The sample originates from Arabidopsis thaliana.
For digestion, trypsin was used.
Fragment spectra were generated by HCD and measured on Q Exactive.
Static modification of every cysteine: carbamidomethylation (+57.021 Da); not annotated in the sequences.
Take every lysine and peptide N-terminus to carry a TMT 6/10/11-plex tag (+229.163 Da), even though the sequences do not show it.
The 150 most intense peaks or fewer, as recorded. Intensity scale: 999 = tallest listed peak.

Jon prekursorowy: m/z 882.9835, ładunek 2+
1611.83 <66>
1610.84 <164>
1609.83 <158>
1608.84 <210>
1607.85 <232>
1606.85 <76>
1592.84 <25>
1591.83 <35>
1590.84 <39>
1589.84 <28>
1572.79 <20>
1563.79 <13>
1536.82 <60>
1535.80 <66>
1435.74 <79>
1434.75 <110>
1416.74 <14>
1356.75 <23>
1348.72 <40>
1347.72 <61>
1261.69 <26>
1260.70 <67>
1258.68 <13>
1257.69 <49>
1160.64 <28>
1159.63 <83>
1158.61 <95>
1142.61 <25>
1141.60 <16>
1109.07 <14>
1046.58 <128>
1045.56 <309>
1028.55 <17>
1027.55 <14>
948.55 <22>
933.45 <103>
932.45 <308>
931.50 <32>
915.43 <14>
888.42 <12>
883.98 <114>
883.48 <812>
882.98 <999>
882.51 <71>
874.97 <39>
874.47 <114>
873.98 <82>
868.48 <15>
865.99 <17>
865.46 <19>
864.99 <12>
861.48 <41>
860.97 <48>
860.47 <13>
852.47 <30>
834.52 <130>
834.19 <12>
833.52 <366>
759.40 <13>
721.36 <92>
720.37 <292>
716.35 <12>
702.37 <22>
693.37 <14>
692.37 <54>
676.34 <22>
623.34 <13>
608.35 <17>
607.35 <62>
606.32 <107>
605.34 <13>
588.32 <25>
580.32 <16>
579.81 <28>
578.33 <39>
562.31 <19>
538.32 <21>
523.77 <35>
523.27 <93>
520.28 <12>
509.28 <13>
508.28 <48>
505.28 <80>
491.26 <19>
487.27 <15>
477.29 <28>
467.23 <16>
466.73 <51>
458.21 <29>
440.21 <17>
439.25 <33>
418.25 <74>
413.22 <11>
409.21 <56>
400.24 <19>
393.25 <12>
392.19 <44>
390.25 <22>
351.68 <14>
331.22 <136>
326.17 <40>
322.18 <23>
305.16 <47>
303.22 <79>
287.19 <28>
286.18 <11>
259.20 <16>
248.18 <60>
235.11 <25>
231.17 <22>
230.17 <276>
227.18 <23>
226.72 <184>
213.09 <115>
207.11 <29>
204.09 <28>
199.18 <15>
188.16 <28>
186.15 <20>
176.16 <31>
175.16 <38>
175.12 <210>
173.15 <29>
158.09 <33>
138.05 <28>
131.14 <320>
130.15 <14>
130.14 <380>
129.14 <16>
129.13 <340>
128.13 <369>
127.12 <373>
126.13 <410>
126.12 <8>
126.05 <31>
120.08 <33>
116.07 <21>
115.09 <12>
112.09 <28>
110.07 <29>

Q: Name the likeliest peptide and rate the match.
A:
1. TSSTNPDLIVVSFR 99%

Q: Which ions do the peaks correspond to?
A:
112.09 imm(R-NH3)
120.08 imm(F)
126.12 reporter
126.13 reporter
127.12 reporter
128.13 reporter
129.13 reporter
129.14 reporter
130.14 reporter
131.14 reporter
158.09 y1-NH3
175.12 y1
199.18 LI-CO internal
207.11 SF-CO internal
213.09 PD internal
227.18 LI internal
230.17 whole tag
231.17 whole tag 13C
235.11 SF internal
303.22 a1
305.16 y2-NH3
322.18 y2
326.17 PDL internal
331.22 b1
390.25 a2
392.19 y3-NH3
400.24 b2-H2O
409.21 y3
418.25 b2
439.25 PDLI internal
440.21 NPDL internal
477.29 a3
487.27 b3-H2O
491.26 y4-NH3
505.28 b3
508.28 y4
509.28 y4 13C
538.32 PDLIV internal
578.33 a4
580.32 y10²⁺
588.32 b4-H2O
606.32 b4
607.35 y5
608.35 y5 13C
692.37 a5
693.37 a5 13C
720.37 b5
721.36 b5 13C
833.52 y7
834.52 y7 13C
873.98 p-H2O²⁺
874.47 p-NH3²⁺
874.97 p-NH3²⁺ 13C
882.98 p²⁺
883.48 p²⁺ 13C
883.98 p²⁺ 13C2
915.43 b7-NH3
931.50 y8-NH3
932.45 b7
933.45 b7 13C
948.55 y8
1141.60 b9-NH3
1142.61 y10-NH3
1158.61 b9
1159.63 y10
1160.64 y10 13C
1257.69 b10
1258.68 b10 13C
1260.70 y11
1261.69 y11 13C
1347.72 y12
1348.72 y12 13C
1356.75 b11
1416.74 y13-H2O
1434.75 y13
1435.74 y13 13C
1590.84 b13
1591.83 b13 13C
1592.84 b13 13C2

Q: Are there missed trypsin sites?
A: None were missed.

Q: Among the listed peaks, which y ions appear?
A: y1, y2, y3, y4, y5, y7, y8, y10, y11, y12 and y13.